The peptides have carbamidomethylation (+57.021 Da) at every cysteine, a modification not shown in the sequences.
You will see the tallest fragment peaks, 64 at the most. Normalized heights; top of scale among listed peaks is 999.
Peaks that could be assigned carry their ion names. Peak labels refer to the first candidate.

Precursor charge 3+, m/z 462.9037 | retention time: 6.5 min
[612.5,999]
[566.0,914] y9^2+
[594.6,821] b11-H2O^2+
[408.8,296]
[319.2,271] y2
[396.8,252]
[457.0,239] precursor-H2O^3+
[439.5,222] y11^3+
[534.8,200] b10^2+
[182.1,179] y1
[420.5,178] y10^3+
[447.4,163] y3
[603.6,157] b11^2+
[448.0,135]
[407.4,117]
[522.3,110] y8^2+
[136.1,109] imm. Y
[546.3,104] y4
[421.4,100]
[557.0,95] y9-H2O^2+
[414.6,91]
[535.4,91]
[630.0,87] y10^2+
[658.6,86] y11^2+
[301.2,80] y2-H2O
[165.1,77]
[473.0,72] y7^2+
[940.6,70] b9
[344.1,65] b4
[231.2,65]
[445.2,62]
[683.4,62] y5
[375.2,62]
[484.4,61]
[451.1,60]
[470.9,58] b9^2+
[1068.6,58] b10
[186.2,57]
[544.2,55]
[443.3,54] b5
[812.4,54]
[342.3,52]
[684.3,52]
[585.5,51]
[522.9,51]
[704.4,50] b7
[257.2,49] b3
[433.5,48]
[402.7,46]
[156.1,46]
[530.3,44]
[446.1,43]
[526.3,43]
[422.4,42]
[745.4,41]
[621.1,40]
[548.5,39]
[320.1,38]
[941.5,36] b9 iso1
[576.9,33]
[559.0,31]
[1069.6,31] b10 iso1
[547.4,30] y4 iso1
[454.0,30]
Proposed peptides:
- AGKSVTCHVKHY: very high, 99%
Modified residues: only the fixed ones; Mass error: +1.3 ppm; Matched intensity: 58%; Bond coverage: 10 of 11; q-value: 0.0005; Species: Homo sapiens; Precursor neutral mass: 1385.689 Da

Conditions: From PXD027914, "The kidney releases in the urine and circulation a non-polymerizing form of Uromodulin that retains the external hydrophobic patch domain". Biological source: Homo sapiens. Cleaved with chymotrypsin. Ions fragmented via CID. Fragments were measured at unit resolution, so match them within 0.5 m/z.